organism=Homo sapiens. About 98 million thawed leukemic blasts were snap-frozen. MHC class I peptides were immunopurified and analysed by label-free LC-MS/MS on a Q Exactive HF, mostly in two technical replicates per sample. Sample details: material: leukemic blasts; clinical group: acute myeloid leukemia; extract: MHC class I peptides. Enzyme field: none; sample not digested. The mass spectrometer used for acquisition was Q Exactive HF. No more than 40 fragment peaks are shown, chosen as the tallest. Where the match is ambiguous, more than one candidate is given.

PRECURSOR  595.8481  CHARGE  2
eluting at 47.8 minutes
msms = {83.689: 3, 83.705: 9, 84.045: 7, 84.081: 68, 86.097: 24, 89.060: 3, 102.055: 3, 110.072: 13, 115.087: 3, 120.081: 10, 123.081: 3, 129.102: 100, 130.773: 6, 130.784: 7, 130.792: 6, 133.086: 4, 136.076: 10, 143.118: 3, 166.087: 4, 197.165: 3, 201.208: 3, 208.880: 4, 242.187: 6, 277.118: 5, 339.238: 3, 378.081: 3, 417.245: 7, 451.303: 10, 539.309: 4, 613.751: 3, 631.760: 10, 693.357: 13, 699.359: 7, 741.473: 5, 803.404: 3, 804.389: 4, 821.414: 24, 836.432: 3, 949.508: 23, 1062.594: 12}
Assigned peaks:
m/z 417.245: y3 +ERL
m/z 693.357: y5 +FE
m/z 821.414: y6 +Q
m/z 949.508: y7 +K
m/z 1062.594: y8 +L
m/z 242.187: b2 +KL
m/z 803.404: y6-H2O
m/z 804.389: y6-NH3
m/z 84.045: immonium E-H2O
m/z 84.081: immonium K-NH3
m/z 86.097: immonium L/I
m/z 102.055: immonium E
m/z 120.081: immonium F
Best match: KLKQFEERL
Probability: 99%
Alternative assignments: -
Share of listed intensity explained: 46% | Backbone bonds with an ion: 5 of 8 | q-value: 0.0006 | Protein: Eukaryotic translation initiation factor 3 subunit A (EIF3A, Q14152) | Residues: 775-783 | Measured neutral mass: 1189.682 Da | Order taken from the database: F5-E6, E7-L9